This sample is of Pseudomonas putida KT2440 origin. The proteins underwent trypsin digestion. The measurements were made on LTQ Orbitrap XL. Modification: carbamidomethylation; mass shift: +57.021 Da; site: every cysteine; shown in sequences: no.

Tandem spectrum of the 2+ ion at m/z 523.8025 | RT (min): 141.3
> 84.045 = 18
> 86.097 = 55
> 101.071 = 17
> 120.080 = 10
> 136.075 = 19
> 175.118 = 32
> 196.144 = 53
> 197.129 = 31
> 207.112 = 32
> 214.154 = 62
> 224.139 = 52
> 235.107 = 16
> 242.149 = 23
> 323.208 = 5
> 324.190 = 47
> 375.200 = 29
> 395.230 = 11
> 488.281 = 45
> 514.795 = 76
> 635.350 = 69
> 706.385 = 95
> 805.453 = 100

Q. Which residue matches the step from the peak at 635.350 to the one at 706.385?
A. The peaks are 71.035 apart, matching alanine (A) with residue mass 71.037.

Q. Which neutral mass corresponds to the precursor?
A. 1045.590 Da, obtained as 2 × (m/z − 1.00728).

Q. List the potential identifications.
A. QLVAFIAER
P(correct): 99%

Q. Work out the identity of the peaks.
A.
mz,ion
175.118,y1
375.200,y3
488.281,y4
635.350,y5
706.385,y6
805.453,y7
242.149,b2
224.139,b2-H2O
323.208,b3-H2O
324.190,b3-NH3
395.230,b4-NH3
101.071,a1
214.154,a2
514.795,parent-H2O++
84.045,Imm-E-H2O
86.097,Imm-L/I
120.080,Imm-F

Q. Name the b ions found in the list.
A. b2.

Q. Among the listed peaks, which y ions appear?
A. y1, y3, y4, y5, y6 and y7.

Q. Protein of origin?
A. Coenzyme A biosynthesis bifunctional protein CoaBC (dfp, Q88C96), residues 390 to 398.